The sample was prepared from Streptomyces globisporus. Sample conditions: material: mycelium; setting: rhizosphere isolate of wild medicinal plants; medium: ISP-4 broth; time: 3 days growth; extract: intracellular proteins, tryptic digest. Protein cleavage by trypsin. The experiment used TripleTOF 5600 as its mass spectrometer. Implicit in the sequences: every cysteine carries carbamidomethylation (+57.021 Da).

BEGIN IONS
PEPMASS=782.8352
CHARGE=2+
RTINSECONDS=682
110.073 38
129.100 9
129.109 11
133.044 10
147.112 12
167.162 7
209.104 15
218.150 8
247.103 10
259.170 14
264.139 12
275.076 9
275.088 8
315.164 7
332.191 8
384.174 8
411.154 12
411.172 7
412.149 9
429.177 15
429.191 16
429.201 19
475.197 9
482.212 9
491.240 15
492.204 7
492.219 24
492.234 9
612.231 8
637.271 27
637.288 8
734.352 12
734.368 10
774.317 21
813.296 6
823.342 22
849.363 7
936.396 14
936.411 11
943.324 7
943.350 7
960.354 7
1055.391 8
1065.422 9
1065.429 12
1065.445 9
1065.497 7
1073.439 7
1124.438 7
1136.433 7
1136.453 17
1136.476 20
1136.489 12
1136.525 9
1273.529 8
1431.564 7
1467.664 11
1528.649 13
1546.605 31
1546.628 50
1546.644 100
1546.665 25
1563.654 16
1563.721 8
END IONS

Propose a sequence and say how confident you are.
{"QYHAESDEICNAK": "very strong"}

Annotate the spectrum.
| m/z | ion |
|---|---|
| 147.11 | y1 |
| 218.15 | y2 |
| 332.19 | y3 |
| 492.22 | y4 |
| 734.35 | y6 |
| 849.36 | y7 |
| 936.41 | y8 |
| 1065.45 | y9 |
| 1136.49 | y10 |
| 1273.53 | y11 |
| 637.27 | y11++ |
| 429.19 | b3 |
| 960.35 | b8 |
| 1073.44 | b9 |
| 129.10 | y1-H2O |
| 315.16 | y3-NH3 |
| 475.20 | y4-NH3 |
| 411.17 | b3-H2O |
| 482.21 | b4-H2O |
| 612.23 | b5-NH3 |
| 813.30 | b7-H2O |
| 943.35 | b8-NH3 |
| 264.14 | a2 |
| 774.32 | precursor-NH3++ |
| 110.07 | immonium H |
| 133.04 | immonium C(cam) |